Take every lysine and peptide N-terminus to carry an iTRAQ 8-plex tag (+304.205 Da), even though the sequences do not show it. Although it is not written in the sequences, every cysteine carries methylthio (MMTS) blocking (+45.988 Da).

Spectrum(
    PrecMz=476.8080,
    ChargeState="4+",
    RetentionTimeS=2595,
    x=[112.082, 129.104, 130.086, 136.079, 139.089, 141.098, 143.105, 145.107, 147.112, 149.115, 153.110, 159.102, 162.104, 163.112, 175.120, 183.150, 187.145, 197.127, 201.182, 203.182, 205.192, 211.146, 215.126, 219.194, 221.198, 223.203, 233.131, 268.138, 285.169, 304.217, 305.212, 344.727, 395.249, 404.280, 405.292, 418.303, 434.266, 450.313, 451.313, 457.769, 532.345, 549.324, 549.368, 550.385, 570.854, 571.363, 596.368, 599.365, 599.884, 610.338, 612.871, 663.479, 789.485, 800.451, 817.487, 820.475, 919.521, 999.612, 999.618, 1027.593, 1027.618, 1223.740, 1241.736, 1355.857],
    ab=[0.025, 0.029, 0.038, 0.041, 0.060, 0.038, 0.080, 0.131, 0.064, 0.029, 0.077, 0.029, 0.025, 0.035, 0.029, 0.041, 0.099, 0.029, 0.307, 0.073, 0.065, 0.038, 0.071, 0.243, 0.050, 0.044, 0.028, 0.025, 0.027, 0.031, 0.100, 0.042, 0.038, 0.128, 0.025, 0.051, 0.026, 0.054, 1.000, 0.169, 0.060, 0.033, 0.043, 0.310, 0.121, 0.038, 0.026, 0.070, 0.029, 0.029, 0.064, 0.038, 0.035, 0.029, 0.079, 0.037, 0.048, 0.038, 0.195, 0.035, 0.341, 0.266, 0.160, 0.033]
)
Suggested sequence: VQREPLLTLVK (prob. 99%)
Molecular formula: C73[13C]14H154N22[15N]2O22
Monoisotopic mass: 1903.2080 Da
Matched intensity: 57%
Bond coverage: 10 of 10
Organism: Homo sapiens
Observed mass: 1903.203 Da
Order not fixed by the main ion series: none
Peaks accounted for:
- int(QR), 285.169
- tag ion, 305.212
- b3++, 344.727
- b1+, 404.280
- y1+, 451.313
- b5++, 457.769
- b2+, 532.345
- y2+, 550.385
- b7++, 570.854
- y8-H2O++, 599.884
- b8-NH3++, 612.871
- y3+, 663.479
- a4+, 789.485
- b4-NH3+, 800.451
- b4+, 817.487
- a6+, 999.618
- b6+, 1027.618
- b8-H2O+, 1223.740
- b8+, 1241.736
- y9-NH3+, 1355.857

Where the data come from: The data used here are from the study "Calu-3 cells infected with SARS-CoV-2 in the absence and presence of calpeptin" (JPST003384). Species: Homo sapiens. Sample details: strain: Calu-3; material: cells. Proteins were proteolysed with trypsin. Note that the instrument was TripleTOF 5600.